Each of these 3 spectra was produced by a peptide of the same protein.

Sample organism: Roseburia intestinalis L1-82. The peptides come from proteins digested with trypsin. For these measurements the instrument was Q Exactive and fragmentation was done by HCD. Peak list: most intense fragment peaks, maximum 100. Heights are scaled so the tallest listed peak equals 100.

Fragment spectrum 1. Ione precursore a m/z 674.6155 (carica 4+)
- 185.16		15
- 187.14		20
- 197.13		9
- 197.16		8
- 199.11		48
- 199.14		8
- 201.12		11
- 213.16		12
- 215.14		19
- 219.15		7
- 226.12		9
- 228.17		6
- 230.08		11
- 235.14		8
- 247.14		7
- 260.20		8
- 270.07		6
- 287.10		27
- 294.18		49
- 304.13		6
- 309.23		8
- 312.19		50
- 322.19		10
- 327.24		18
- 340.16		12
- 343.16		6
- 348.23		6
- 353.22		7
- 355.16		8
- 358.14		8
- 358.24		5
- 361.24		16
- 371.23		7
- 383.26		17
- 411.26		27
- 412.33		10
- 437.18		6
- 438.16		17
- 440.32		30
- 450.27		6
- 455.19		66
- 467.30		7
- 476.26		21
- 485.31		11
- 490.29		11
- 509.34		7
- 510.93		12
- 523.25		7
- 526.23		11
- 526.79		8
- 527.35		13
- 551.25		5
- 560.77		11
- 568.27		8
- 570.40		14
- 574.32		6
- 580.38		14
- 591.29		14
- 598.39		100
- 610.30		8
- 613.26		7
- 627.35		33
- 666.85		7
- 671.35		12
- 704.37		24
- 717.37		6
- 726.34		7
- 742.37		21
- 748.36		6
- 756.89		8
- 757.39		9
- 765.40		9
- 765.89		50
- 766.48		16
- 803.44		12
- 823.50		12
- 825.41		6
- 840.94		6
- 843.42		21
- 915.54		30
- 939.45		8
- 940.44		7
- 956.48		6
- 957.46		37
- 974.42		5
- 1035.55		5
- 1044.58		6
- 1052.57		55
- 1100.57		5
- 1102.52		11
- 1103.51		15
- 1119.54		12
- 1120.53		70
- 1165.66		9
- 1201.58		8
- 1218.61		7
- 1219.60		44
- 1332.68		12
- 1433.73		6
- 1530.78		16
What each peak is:
y(2) 260.20
y(3) 361.24
y(4) 490.29
y(5) 627.35
y(6) 742.37
y(7) 843.42
y(8) 957.46
y(9) 1120.53
y(9)++ 560.77
y(10) 1219.60
y(10)++ 610.30
y(11) 1332.68
y(11)++ 666.85
y(12) 1433.73
y(12)++ 717.37
y(13) 1530.78
y(13)++ 765.89
y(13)+++ 510.93
b(2) 228.17
b(3) 327.24
b(4) 440.32
b(5) 527.35
b(6) 598.39
b(7)++ 348.23
b(8) 766.48
b(9) 823.50
b(11) 1052.57
b(11)++ 526.79
b(12) 1165.66
y(7)-H2O 825.41
y(8)-H2O 939.45
y(8)-NH3 940.44
y(9)-H2O 1102.52
y(10)-H2O 1201.58
y(13)-H2O++ 756.89
y(13)-NH3++ 757.39
y(17)-H2O++ 956.48
b(3)-H2O 309.23
b(5)-H2O 509.34
b(6)-H2O 580.38
b(11)-NH3 1035.55
b(12)-H2O++ 574.32
a(4) 412.33
a(6) 570.40
int VI-CO 185.16
int TI-CO 187.14
int TI-H2O 197.13
int PT 199.11
int VV 199.14
int IS 201.12
int VI 213.16
int TI 215.14
int PAG 226.12
int ND 230.08
int GND 287.10
int LPT-H2O 294.18
int LPT 312.19
int PAGN 340.16
int NDL 343.16
int AGND 358.14
int VISA 371.23
int PTIV 411.26
int PAGND 455.19
int PAGNDL 568.27
y(9)-H2O isotope 1103.51
Shortlist:
#1 KVVISAPAGNDLPTIVYNTN[+0.9840]HETLK - confident, 99%

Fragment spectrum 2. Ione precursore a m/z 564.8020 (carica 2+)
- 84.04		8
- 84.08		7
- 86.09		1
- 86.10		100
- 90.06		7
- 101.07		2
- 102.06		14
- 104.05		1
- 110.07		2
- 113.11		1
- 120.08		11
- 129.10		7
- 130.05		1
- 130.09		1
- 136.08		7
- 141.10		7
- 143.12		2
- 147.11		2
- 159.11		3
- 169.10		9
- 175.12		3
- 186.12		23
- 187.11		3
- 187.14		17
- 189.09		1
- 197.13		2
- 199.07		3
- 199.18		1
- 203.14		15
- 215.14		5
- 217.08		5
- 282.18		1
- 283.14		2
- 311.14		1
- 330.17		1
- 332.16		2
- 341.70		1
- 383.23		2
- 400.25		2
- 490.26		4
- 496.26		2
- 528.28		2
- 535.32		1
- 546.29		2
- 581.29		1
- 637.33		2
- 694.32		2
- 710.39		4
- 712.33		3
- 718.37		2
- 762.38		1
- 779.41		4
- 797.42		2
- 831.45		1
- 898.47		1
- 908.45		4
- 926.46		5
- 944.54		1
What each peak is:
y(1) 90.06
y(2) 203.14
b(2) 215.14
b(3) 400.25
b(5) 710.39
b(6) 797.42
b(7) 926.46
b(2)-H2O 197.13
b(3)-NH3 383.23
b(4)-NH3 546.29
b(6)-H2O 779.41
b(7)-H2O 908.45
a(2) 187.14
a(7) 898.47
int SE-CO 189.09
int SE-H2O 199.07
int SE 217.08
int YF-CO 283.14
int YF 311.14
int SEL 330.17
int K[+57.0215]YF 496.26
E-H2O immonium 84.04
L/I immonium 86.10
E immonium 102.06
F immonium 120.08
Y immonium 136.08
Shortlist:
#1 TIK[+57.0215]YFSELA - fairly confident, 90%

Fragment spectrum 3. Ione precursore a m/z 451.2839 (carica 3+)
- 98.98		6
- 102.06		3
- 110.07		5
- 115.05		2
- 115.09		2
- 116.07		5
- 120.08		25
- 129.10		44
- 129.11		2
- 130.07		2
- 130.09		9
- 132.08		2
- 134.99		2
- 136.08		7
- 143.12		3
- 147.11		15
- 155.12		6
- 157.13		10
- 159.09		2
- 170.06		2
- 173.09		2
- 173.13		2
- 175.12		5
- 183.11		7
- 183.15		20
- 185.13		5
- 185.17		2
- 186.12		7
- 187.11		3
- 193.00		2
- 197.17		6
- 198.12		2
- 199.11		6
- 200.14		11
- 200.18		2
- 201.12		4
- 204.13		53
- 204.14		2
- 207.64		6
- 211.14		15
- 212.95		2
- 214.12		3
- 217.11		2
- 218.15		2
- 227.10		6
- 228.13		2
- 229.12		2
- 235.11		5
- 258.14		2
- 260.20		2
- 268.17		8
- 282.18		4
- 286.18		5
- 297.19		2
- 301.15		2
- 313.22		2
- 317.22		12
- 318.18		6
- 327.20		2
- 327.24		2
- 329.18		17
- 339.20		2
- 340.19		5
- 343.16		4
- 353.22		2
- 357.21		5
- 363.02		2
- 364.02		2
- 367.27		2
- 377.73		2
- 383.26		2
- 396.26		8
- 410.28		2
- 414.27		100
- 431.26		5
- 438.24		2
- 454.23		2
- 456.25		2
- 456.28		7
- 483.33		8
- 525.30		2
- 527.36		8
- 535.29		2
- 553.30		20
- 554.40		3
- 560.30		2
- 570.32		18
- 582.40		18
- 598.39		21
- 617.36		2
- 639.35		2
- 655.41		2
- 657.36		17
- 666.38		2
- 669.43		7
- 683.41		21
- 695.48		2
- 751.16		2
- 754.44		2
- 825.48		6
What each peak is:
y(1) 147.11
y(2) 204.13
y(3) 318.18
y(4) 431.26
y(5) 560.30
y(6) 657.36
y(6)++ 329.18
b(2) 200.14
b(3) 313.22
b(5) 483.33
b(6) 582.40
b(7) 695.48
y(1)-H2O 129.10
y(1)-NH3 130.09
y(2)-H2O 186.12
y(2)-NH3 187.11
y(3)-NH3 301.15
y(6)-H2O 639.35
b(2)-NH3 183.11
b(4)-NH3 353.22
a(6) 554.40
int IPE 340.19
int IGLV 383.26
int PELN 454.23
E immonium 102.06
Shortlist:
#1 KAIGLVIPELNGK - confident, 99%

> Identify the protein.
Glyceraldehyde-3-phosphate dehydrogenase (gap, C7GDN3).

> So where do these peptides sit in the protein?
KVVISAPAGNDLPTIVYNTNHETLK (118-142), KAIGLVIPELNGK (217-229), TIKYFSELA (330-338).

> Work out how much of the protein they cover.
14% of the protein: 47 of 338 residues.